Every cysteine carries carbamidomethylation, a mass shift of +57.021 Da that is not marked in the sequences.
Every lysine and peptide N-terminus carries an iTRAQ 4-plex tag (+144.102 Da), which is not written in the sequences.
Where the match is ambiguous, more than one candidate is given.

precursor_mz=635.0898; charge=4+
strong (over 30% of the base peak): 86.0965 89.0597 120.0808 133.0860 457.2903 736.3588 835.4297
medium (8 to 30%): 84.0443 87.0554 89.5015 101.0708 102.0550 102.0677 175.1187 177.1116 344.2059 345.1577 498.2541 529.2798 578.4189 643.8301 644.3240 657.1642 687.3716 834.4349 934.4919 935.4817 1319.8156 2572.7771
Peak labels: 175.1187 [y1 +R], 498.2541 [y3 +WH], 736.3588 [y5 +TH], 835.4297 [y6 +V], 934.4919 [y7 +V], 344.2059 [b2 +QA], 457.2903 [b3 +L], 687.3716 [b5 +TE], 834.4349 [b6 +F], 643.8301 [y10-H2O²⁺], 644.3240 [y10-NH3²⁺], 84.0443 [imm. E-H2O], 86.0965 [imm. L/I], 87.0554 [imm. N], 101.0708 [imm. Q], 102.0550 [imm. E], 120.0808 [imm. F]
Interpretation: QALTEFNTAIQEIVVTHWHR
Confidence in the match: good, 90%
Chemical formula: C112[13C]3H177N32[15N]O32
Mass error: -0.3 ppm
Explained intensity: 68%
Bonds covered: 9 of 19
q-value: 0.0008

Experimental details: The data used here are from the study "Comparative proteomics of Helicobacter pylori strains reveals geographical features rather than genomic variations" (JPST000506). Proteolytic enzyme: trypsin.